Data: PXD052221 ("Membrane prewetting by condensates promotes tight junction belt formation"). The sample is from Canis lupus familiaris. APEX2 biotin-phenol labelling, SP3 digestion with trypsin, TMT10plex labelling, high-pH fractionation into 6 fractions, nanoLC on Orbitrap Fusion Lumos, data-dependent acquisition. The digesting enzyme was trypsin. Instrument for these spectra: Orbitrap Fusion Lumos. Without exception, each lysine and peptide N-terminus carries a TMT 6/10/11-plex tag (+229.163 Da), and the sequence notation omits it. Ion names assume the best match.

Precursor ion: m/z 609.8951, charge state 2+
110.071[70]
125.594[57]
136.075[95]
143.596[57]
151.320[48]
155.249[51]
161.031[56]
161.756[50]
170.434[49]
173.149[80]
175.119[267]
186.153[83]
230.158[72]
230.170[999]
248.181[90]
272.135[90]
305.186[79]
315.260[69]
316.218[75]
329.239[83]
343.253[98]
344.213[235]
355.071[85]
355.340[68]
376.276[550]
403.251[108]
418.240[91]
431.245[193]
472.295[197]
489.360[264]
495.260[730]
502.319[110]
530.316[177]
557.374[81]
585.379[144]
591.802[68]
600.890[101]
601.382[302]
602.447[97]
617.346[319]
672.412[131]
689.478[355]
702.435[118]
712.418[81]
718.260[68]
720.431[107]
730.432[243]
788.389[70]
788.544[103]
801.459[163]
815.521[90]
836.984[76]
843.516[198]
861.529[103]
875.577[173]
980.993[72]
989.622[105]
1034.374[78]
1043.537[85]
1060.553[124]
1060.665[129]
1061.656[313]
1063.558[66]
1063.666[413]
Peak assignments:
mz,ion
230.17,tag ion
316.22,a1+
344.21,b1+
376.28,y1+
403.25,a2+
431.25,b2+
489.36,y2+
502.32,a3+
530.32,b3+
600.89,precursor-H2O++
601.38,precursor-NH3++
602.45,y3+
617.35,b4+
689.48,y4+
702.44,a5+
712.42,b5-H2O+
730.43,b5+
788.54,y5+
815.52,a6+
843.52,b6+
875.58,y6+
First choice: NSVSIIK, firm
Calculated mass: 1217.7749 Da
Precursor mass error: +0.6 ppm
Explained intensity: 49%
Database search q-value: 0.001
From protein: U3 small nucleolar RNA-associated protein 6 homolog (UTP6, A0A8I3NU53)
Taxon: Canis lupus
Observed mass: 1217.776 Da
Order not shown by the fragments: none